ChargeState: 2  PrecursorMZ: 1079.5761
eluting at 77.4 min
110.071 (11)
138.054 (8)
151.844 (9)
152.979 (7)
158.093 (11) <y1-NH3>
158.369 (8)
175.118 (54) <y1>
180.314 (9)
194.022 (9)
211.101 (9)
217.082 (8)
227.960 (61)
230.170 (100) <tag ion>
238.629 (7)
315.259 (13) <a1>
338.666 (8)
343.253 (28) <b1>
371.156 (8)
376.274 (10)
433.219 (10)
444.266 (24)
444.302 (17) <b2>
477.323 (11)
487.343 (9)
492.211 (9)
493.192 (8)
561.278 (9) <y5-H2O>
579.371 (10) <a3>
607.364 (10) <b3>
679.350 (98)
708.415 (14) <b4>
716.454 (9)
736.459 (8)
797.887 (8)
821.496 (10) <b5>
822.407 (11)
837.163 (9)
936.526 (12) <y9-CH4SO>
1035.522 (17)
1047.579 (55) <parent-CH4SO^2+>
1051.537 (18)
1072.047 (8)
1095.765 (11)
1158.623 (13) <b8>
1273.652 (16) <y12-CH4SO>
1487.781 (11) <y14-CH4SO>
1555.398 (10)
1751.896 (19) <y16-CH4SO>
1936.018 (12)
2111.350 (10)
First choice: [+229.1629]-LTYTLSYSPLPNGIM[+15.9949]SR (prob. 0.90)
Modified residues: a TMT 6/10/11-plex tag on the N-terminus and oxidation on M15
Formula: C94[13C]4H157N22[15N]O29S
Calculated monoisotopic mass: 2157.1343 Da
Mass error: +1.6 ppm
Backbone bonds with an ion: 7 of 16
Source protein: Terribly reduced optic lobes, isoform BD (trol, A0ACD4DAU3)
Order not fixed by the main ion series: S6-S8, P9-S16

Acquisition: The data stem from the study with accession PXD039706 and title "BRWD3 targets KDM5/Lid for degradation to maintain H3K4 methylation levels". Organism of origin: Drosophila melanogaster. Conditions of this sample: material: embryos; time: 18-24 h after egg laying; extract: anti-HA immunoprecipitation; mixed conditions: BRWD3-HA IP and Oregon-R control IP, 3 replicates each. Protein cleavage by trypsin. The spectra come from Orbitrap Fusion, and fragmentation was by HCD.